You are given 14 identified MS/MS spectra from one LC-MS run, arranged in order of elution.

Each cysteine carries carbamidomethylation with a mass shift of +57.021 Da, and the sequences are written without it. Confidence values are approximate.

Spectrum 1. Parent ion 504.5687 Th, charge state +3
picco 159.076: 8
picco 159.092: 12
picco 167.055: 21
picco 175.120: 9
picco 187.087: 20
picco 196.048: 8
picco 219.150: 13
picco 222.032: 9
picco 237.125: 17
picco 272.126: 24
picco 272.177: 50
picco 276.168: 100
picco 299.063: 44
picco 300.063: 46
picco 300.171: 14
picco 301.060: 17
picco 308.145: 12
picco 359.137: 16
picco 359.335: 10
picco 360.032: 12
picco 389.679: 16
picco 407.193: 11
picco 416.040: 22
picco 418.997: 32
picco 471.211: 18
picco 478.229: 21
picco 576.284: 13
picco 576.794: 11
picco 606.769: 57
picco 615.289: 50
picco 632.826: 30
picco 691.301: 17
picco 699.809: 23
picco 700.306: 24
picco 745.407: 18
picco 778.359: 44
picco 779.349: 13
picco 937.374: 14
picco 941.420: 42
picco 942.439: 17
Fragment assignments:
175.12: y1 +R
276.17: y2 +T
478.23: y4 +SD
615.29: y5 +H
308.15: y5++
778.36: y6 +Y
389.68: y6++
941.42: y7 +Y
471.21: y7++
606.77: y10++ +GDV
699.81: y11++ +W
300.17: b2 +LW
691.30: y11-NH3++
272.18: a2
272.13: internal GDV
359.14: internal WGD
159.09: immonium W
700.31: y11++ M+1
Suggested sequence: LWGDVYYHSDTR
Probability: 99%
Alternatives: none
Mass error: +0.1 ppm
Backbone bonds with an ion: 8 of 11
Order taken from the database: G3-V5, S9-D10

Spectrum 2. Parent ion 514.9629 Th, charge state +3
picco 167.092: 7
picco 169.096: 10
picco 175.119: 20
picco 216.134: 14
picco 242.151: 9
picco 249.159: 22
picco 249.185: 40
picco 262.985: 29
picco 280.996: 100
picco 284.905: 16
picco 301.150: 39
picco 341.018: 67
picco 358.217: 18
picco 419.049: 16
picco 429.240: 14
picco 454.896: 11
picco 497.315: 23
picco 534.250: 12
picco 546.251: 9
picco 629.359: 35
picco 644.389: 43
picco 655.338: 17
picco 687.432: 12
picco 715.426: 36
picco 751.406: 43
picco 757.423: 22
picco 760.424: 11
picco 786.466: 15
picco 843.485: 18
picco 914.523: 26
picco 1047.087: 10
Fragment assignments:
301.15: y3 +PAN
429.24: y4 +K
629.36: y6 +IS
757.42: y8 +GA
497.32: b4
249.16: b4++
644.39: b5 +F
715.43: b6 +A
358.22: b6++
786.47: b7 +A
843.49: b8 +G
914.52: b9 +A
687.43: a6
169.10: internal PA
216.13: internal SK
242.15: internal GAI
Suggested sequence: RNLLFAAGAISKPAN
Probability: 99%
Alternatives: none
Mass error: -0.6 ppm
Backbone bonds with an ion: 8 of 14
Order taken from the database: R1-L4, I10-S11, P13-N15

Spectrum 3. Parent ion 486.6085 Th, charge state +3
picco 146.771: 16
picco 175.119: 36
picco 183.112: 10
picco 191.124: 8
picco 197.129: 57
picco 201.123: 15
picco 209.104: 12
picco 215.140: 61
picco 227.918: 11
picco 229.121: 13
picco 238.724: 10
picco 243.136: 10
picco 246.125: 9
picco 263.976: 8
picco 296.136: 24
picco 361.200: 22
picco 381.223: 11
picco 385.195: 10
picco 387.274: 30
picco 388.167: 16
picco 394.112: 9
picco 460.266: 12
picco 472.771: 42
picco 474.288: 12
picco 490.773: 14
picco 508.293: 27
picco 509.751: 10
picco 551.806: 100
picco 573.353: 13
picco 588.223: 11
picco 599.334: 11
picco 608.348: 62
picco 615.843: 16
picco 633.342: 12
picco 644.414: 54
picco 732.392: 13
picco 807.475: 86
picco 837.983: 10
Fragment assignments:
175.12: y1 +R
387.27: y3 +IV
644.41: y6 +GSL
807.48: y7 +Y
472.77: y8++ +H
508.29: y9++ +A
551.81: y10++ +S
608.35: y11++ +L
243.14: b2 +EI
633.34: b6-H2O
215.14: a2
183.11: internal LS-H2O
201.12: internal LS
209.10: internal AH
296.14: internal SAH
Suggested sequence: EILSAHYGSLIVR
Probability: 99%
Alternatives: none
Mass error: -0.1 ppm
Backbone bonds with an ion: 8 of 12
Order taken from the database: E1-I2, G8-L10, I11-V12

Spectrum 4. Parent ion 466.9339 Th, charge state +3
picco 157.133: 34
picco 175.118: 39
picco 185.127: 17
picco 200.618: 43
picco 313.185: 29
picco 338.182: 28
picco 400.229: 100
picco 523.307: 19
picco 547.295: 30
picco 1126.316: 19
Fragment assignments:
175.12: y1 +R
400.23: y4 +PGA
200.62: y4++
547.30: y5 +F
185.13: b2 +AI
313.19: b3 +Q
157.13: a2
Suggested sequence: AIQIAAGQVFPGAR
Probability: 90%
Alternatives: none
Mass error: +1.4 ppm
Backbone bonds with an ion: 5 of 13
Order taken from the database: A1-I2, I4-V9, P11-A13

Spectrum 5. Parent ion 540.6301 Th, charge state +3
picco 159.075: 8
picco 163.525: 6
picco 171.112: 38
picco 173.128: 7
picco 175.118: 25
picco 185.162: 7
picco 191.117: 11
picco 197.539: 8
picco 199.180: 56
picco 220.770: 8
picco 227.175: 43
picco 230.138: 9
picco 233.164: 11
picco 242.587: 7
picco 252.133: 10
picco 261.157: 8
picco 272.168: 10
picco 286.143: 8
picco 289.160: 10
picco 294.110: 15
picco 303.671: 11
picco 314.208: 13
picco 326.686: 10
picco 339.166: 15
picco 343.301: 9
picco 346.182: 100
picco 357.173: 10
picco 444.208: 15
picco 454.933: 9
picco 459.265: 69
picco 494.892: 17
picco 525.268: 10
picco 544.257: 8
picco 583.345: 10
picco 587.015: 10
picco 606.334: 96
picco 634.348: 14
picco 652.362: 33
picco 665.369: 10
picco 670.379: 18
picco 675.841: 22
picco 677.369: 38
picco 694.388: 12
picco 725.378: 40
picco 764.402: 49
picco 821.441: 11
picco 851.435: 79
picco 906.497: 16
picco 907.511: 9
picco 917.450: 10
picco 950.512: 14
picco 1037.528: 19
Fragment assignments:
175.12: y1 +R
289.16: y2 +N
346.18: y3 +G
459.27: y4 +I
230.14: y4++
606.33: y5 +F
303.67: y5++
677.37: y6 +A
764.40: y7 +S
851.44: y8 +S
950.51: y9 +V
1037.53: y10 +S
227.18: b2 +IL
314.21: b3 +S
583.35: b6 +PTA
670.38: b7 +S
652.36: b7-H2O
199.18: a2
159.08: internal AS
171.11: internal IG
233.16: internal FI-CO
261.16: internal FI
357.17: internal SPTA
Suggested sequence: ILSPTASVSSAFIGNR
Probability: 99%
Alternatives: none
Mass error: +0.4 ppm
Backbone bonds with an ion: 12 of 15
Order taken from the database: P4-A6

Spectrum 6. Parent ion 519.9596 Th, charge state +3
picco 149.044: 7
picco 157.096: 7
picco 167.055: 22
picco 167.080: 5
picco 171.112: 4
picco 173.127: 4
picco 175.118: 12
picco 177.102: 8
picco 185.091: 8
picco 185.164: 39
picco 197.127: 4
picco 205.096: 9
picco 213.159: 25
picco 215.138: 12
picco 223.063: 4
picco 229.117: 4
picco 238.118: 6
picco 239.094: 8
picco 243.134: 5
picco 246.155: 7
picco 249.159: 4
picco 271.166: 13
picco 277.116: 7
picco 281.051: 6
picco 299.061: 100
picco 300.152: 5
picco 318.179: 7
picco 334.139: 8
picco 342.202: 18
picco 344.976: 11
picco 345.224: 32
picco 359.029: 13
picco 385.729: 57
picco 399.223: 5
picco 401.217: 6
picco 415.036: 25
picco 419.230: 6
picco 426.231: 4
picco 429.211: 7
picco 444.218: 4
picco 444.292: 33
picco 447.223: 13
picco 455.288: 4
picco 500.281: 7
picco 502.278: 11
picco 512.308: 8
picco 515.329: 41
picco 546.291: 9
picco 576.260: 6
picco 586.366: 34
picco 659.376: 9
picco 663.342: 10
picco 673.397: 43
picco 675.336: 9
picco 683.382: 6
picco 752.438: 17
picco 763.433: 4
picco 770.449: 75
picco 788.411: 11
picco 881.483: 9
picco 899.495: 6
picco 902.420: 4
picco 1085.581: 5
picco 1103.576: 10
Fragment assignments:
175.12: y1 +R
246.16: y2 +A
345.22: y3 +V
444.29: y4 +V
515.33: y5 +A
586.37: y6 +A
673.40: y7 +S
770.45: y8 +P
385.73: y8++
899.50: y9 +E
1103.58: y11 +GF
213.16: b2 +IV
342.20: b3 +E
455.29: b4 +I
512.31: b5 +G
659.38: b6 +F
788.41: b7 +E
752.44: y8-H2O
881.48: y9-H2O
1085.58: y11-H2O
185.16: a2
157.10: internal PS-CO
167.08: internal PS-H2O
171.11: internal IG
177.10: internal GF-CO
185.09: internal PS
205.10: internal GF
215.14: internal EI-CO
229.12: internal VE
243.13: internal EI
277.12: internal FE
300.15: internal EIG
318.18: internal IGF
334.14: internal GFE
399.22: internal VEIG
426.23: internal PSAAV
447.22: internal EIGF
Suggested sequence: IVEIGFEPSAAVVAR
Probability: 99%
Alternatives: none
Mass error: +0.5 ppm
Backbone bonds with an ion: 13 of 14
Order taken from the database: I1-V2

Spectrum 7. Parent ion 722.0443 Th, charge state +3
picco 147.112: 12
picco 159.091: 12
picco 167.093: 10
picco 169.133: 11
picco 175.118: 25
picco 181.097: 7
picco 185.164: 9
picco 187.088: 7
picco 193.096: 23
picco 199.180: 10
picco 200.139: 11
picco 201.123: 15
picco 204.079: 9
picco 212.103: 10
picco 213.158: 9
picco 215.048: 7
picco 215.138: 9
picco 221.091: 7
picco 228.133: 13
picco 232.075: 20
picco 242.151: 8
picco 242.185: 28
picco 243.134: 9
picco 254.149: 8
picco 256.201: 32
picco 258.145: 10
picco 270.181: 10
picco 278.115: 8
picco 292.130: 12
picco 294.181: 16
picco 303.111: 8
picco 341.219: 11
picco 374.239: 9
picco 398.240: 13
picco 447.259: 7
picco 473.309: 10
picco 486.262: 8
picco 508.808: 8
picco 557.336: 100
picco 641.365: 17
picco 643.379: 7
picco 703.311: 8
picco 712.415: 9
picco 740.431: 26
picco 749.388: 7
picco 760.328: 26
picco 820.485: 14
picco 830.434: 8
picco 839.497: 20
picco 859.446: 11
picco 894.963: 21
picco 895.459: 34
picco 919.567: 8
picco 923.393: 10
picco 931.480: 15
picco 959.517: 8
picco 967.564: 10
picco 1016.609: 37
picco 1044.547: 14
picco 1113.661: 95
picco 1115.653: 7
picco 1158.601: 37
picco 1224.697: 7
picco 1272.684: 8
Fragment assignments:
147.11: y1 +K
374.24: y3 +VQ
473.31: y4 +V
820.49: y7 +TFV
919.57: y8 +V
1016.61: y9 +P
508.81: y9++
1113.66: y10 +P
557.34: y10++
232.08: b2 +AC
303.11: b3 +A
703.31: b7
760.33: b8 +G
923.39: b9 +Y
258.15: y2-NH3
1224.70: y11-NH3
204.08: a2
292.13: internal AGY
294.18: internal PPV
447.26: internal VTFV
641.37: internal PPVTFV
643.38: internal PVTFVV
Suggested sequence: ACASLEAGYQPPVTFVVVQK
Probability: 99%
Alternatives: none
Mass error: +3.5 ppm
Backbone bonds with an ion: 12 of 19
Order taken from the database: A1-C2, S4-A7, T14-V16, V18-Q19

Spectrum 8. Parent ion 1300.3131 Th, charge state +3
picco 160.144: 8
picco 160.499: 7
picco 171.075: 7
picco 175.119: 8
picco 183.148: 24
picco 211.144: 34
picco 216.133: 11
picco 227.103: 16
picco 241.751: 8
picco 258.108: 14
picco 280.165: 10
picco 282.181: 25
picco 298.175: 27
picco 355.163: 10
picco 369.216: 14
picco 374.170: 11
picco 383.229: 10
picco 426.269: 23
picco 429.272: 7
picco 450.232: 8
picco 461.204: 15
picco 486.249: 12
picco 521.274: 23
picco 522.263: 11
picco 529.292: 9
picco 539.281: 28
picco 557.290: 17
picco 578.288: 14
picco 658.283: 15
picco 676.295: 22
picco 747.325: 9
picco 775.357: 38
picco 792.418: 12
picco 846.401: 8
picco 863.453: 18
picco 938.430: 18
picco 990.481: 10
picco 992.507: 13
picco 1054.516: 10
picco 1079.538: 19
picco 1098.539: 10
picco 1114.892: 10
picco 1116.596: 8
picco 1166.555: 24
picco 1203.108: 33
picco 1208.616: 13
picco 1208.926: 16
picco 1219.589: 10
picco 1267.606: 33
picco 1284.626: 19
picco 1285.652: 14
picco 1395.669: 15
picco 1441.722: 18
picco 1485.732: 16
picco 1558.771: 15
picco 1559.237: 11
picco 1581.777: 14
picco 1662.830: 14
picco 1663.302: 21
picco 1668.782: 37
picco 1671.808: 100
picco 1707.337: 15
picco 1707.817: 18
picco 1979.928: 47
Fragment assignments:
175.12: y1 +R
578.29: y5
792.42: y7 +TL
863.45: y8 +A
992.51: y9 +E
1079.54: y10 +S
1166.56: y11 +S
1267.61: y12 +T
1395.67: y13 +Q
1581.78: y15 +SV
1668.78: y16 +S
1979.93: y19 +PVD
990.48: y19++
1054.52: y20++ +K
1284.63: y24++
1441.72: y27++ +SQV
1558.77: y29++ +FS
1671.81: y31++ +PE
1707.34: y32++ +A
486.25: b5
557.29: b6 +A
1203.11: b23++
1662.83: y31-H2O++
1663.30: y31-NH3++
171.08: b2-H2O
258.11: b3-H2O
355.16: b4-H2O
539.28: b6-H2O
183.15: internal PL-CO
211.14: internal PL
216.13: internal SK
227.10: internal PE
280.17: internal SPL-H2O
282.18: internal PLA
298.18: internal SPL
374.17: internal PEF
426.27: internal PLSK
461.20: internal PEFS
676.30: internal PEFSSQ
Suggested sequence: TSSPLAPEFSSQVYPLSKPVDSSVQTSSEATLNTTSR
Probability: 99%
Alternatives: none
Mass error: +1.4 ppm
Backbone bonds with an ion: 19 of 36
Order taken from the database: T1-L5, P7-E8, F9-S10, S11-V13, Y14-S17, P19-D21, T31-L32, N33-S36

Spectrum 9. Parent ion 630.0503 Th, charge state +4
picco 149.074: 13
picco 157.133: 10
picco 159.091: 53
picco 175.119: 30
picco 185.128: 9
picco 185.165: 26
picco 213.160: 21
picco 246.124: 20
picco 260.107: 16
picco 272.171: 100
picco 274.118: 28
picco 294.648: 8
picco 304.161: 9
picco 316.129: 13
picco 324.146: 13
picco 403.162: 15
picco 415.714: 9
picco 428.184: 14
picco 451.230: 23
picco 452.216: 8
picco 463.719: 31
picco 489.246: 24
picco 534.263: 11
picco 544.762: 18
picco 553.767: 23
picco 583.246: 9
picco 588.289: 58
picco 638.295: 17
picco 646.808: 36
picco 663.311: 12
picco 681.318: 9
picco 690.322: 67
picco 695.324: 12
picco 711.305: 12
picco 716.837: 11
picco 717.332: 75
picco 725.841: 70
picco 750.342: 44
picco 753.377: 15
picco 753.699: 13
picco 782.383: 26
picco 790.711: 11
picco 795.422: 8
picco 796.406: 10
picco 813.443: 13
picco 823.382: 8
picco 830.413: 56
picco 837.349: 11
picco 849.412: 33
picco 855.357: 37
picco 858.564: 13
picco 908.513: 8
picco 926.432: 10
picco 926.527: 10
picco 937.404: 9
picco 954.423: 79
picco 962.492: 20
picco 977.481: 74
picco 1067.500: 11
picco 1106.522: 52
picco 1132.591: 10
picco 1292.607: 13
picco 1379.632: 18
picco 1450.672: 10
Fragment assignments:
175.12: y1 +R
304.16: y2 +E
451.23: y3 +F
588.29: y4 +H
294.65: y4++
717.33: y5 +E
830.41: y6 +L
415.71: y6++
977.48: y7 +F
489.25: y7++
1106.52: y8 +E
553.77: y8++
1292.61: y9 +W
646.81: y9++
1379.63: y10 +S
690.32: y10++
1450.67: y11 +A
725.84: y11++
782.38: y12++ +I
260.11: b2 +MQ
583.25: b4 +WH
711.31: b5 +Q
855.36: b7 +SG
428.18: b7++
954.42: b8 +V
1067.50: b9 +I
534.26: b9++
544.76: y8-H2O++
638.30: y9-NH3++
681.32: y10-H2O++
716.84: y11-H2O++
837.35: b7-H2O
937.40: b8-NH3
926.43: a8
157.13: internal IA-CO
185.13: internal IA
185.17: internal VI-CO
213.16: internal VI
246.12: internal SW-CO
274.12: internal SW
316.13: internal WE
324.15: internal WH
403.16: internal SWE
159.09: immonium W
Suggested sequence: MQWHQSGVIASWEFLEHFER
Probability: 99%
Alternatives: none
Mass error: +1.0 ppm
Backbone bonds with an ion: 16 of 19
Order taken from the database: M1-Q2, W3-H4, S6-G7

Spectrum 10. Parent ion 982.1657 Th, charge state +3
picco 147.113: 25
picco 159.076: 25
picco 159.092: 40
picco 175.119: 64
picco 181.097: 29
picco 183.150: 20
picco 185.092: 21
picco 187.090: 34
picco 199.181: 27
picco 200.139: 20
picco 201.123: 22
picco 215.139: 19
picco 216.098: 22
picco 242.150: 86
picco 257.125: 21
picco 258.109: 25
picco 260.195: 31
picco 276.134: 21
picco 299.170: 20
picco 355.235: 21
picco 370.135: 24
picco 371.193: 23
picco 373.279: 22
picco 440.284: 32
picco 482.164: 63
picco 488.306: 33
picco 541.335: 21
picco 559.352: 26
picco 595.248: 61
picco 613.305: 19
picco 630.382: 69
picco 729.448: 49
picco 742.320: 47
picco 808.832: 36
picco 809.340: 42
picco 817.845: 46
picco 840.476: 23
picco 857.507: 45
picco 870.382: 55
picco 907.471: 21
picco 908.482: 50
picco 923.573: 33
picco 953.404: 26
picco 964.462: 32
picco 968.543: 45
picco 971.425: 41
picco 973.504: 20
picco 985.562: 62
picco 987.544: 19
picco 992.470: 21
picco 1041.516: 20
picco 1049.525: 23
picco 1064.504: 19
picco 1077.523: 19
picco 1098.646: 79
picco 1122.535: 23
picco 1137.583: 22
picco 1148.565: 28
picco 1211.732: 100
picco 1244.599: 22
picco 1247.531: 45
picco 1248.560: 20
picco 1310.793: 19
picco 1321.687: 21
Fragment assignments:
147.11: y1 +K
260.20: y2 +L
373.28: y3 +L
488.31: y4 +D
559.35: y5 +A
630.38: y6 +A
729.45: y7 +V
857.51: y8 +Q
985.56: y9 +Q
1098.65: y10 +L
1211.73: y11 +L
1310.79: y12 +V
987.54: y18++
482.16: b4
595.25: b5 +I
742.32: b6 +F
870.38: b7 +Q
971.43: b8 +T
1247.53: b10 +FE
817.85: b14++
541.34: y5-H2O
840.48: y8-NH3
968.54: y9-NH3
953.40: b8-H2O
808.83: b14-H2O++
809.34: b14-NH3++
201.12: internal TV
216.10: internal NT
242.15: internal LQ
257.13: internal QQ
258.11: internal AAD
276.13: internal FQ
299.17: internal QVA
355.24: internal LLQ
371.19: internal AADL
Suggested sequence: NDHDIFQTFEGDNTVLLQQVAADLLK
Probability: 99%
Alternatives: none
Mass error: +4.7 ppm
Backbone bonds with an ion: 18 of 25
Order taken from the database: N1-D4, F9-E10, G11-T14

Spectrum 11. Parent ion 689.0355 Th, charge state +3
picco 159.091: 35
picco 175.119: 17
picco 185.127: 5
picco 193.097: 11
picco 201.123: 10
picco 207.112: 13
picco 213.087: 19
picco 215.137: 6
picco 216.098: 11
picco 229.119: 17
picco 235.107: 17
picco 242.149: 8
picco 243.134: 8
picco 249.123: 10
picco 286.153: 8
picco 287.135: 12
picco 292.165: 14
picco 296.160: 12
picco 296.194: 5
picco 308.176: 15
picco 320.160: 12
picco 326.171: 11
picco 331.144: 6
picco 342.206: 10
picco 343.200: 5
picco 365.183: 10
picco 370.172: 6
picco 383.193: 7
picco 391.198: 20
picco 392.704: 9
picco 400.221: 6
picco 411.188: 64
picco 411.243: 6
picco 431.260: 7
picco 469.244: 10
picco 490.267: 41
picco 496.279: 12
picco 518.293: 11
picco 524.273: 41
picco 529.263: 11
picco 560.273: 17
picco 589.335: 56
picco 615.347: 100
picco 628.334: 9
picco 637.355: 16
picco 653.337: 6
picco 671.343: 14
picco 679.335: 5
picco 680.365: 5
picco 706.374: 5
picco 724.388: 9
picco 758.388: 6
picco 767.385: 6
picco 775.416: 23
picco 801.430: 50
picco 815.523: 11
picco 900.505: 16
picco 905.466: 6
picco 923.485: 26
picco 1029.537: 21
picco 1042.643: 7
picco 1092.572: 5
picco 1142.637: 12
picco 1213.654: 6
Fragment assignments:
431.26: y4
518.29: y5 +S
615.35: y6 +P
308.18: y6++
801.43: y7 +W
1029.54: y9 +EV
1213.65: y11 +AL
296.16: b3 +(pyro)-QAL
411.19: b4 +D
524.27: b5 +L
637.36: b6 +L
724.39: b7 +S
923.49: b9 +QA
343.20: y3-NH3
392.70: y7-NH3++
706.37: b7-H2O
905.47: b9-H2O
383.19: a4
496.28: a5
185.13: internal AL
201.12: internal LS
215.14: internal LE-CO
216.10: internal SQ
229.12: internal LD
243.13: internal LE
286.15: internal VW
287.14: internal SQA
370.17: internal PSAN
400.22: internal LSQA
469.24: internal PSANV
159.09: immonium W
Suggested sequence: (pyro)-QALDLLSQALEVWPSANVK
Probability: 99%
Alternatives: none
Mass error: -2.2 ppm
Backbone bonds with an ion: 12 of 18
Order taken from the database: Q1-L3, E11-V12, A16-K19

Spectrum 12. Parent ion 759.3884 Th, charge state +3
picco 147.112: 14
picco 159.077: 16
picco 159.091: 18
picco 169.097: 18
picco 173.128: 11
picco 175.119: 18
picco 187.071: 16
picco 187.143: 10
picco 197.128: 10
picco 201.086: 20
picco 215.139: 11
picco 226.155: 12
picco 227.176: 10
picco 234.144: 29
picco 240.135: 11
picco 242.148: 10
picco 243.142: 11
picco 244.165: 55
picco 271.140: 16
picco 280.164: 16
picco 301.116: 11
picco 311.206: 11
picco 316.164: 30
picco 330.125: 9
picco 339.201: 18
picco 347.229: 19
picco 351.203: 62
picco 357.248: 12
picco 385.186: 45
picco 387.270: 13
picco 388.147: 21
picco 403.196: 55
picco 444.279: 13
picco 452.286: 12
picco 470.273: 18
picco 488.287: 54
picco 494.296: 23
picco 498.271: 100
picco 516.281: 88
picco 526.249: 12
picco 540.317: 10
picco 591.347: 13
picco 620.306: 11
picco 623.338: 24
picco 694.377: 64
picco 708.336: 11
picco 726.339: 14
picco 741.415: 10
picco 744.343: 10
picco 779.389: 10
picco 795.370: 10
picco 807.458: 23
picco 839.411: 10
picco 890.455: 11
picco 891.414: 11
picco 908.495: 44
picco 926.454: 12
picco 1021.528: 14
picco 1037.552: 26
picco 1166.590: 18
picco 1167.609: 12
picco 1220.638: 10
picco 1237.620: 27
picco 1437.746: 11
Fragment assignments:
147.11: y1 +K
234.14: y2 +S
347.23: y3 +L
494.30: y4 +F
623.34: y5 +E
694.38: y6 +A
807.46: y7 +L
908.50: y8 +T
1037.55: y9 +E
1166.59: y10 +E
1237.62: y11 +A
1437.75: y13 +SI
187.07: b2 +DA
301.12: b3 +N
388.15: b4 +S
726.34: b8
926.45: b10 +LS
708.34: b8-H2O
1021.53: b11-H2O
159.08: a2
242.15: internal AGL
339.20: internal PAGL
452.29: internal PAGLL
Suggested sequence: DANSPAGLLSIAEETLAEFLSK
Probability: 90%
Alternatives: none
Mass error: -6.6 ppm
Backbone bonds with an ion: 17 of 21
Order taken from the database: D1-A2, P5-L8

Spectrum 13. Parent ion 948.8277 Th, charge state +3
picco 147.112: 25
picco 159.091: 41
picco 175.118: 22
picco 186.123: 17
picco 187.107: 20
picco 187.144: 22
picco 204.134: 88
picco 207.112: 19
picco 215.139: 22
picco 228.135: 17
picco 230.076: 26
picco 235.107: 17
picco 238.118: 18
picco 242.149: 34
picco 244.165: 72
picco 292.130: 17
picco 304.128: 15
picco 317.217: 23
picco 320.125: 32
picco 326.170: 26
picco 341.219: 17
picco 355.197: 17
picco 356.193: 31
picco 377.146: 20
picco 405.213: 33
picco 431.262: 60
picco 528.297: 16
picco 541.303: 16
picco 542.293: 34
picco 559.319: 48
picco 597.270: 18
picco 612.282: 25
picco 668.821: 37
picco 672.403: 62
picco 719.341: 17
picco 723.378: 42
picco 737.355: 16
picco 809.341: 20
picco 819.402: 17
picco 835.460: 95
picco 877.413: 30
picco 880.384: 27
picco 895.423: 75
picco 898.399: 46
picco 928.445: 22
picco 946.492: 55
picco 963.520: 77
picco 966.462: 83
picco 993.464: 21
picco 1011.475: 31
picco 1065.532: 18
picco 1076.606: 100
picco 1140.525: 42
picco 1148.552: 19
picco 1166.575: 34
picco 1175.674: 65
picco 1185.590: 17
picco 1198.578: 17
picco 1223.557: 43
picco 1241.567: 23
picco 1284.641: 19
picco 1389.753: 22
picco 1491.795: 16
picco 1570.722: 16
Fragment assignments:
147.11: y1 +K
204.13: y2 +G
317.22: y3 +I
431.26: y4 +N
559.32: y5 +Q
672.40: y6 +I
835.46: y7 +Y
963.52: y8 +Q
1076.61: y9 +I
1175.67: y10 +V
235.11: b2 +FS
597.27: b5 +SFQ
898.40: b8 +ETA
1011.48: b9 +L
1140.53: b10 +E
1241.57: b11 +T
1570.72: b14 +LTD
186.12: y2-H2O
187.11: y2-NH3
542.29: y5-NH3
946.49: y8-NH3
304.13: b3-H2O
809.34: b7-H2O
880.38: b8-H2O
993.46: b9-H2O
1223.56: b11-H2O
207.11: a2
187.14: internal TL-CO
215.14: internal TL
228.14: internal NI
242.15: internal IQ
292.13: internal QY
341.22: internal VIQ
356.19: internal IQN
405.21: internal IQY
Suggested sequence: FSSFQETALETLTDVVIQYIQNIGK
Probability: 99%
Alternatives: none
Mass error: +0.7 ppm
Backbone bonds with an ion: 17 of 24
Order taken from the database: F1-S2, S3-Q5, E6-A8, L12-D14

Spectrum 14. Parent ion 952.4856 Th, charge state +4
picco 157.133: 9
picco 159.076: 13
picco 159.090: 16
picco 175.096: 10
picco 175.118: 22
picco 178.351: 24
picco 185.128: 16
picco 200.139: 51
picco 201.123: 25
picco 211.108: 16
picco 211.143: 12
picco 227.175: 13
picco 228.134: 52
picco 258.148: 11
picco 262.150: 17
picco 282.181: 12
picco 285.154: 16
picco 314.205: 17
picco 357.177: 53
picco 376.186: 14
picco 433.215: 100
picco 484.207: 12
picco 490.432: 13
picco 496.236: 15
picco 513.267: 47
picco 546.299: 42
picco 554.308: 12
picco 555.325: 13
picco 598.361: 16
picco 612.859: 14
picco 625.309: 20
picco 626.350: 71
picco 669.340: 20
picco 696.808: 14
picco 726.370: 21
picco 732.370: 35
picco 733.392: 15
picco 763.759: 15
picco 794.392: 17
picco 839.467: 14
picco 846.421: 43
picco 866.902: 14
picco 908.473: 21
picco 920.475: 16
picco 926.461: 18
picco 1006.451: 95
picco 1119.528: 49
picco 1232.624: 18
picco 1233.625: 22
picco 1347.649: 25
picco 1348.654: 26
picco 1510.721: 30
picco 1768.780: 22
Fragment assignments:
175.12: y1 +R
262.15: y2 +S
433.22: y4 +GN
546.30: y5 +L
732.37: y6 +W
846.42: y7 +N
1006.45: y8 +C
1119.53: y9 +I
1232.62: y10 +L
1347.65: y11 +D
1510.72: y12 +Y
228.13: b2 +NL
357.18: b3 +E
513.27: b5 +VG
626.35: b6 +I
211.11: b2-NH3
496.24: b5-NH3
200.14: a2
201.12: internal IS
211.14: internal IP
227.18: internal LL
285.15: internal LGN
314.21: internal ISL
669.34: internal PTLLED
159.09: immonium W
1233.63: y10 M+1
1348.65: y11 M+1
Suggested sequence: NLEVGIPTLLEDGISLLVYAGEYDLICNWLGNSR
Probability: 90%
Alternatives: none
Mass error: -2.7 ppm
Backbone bonds with an ion: 15 of 33
Order taken from the database: N1-L2, V4-G5, P7-E22, G31-N32

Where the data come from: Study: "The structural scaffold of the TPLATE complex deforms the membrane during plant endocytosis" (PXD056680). Source organism: Arabidopsis thaliana. Peptides were produced with trypsin as the protease.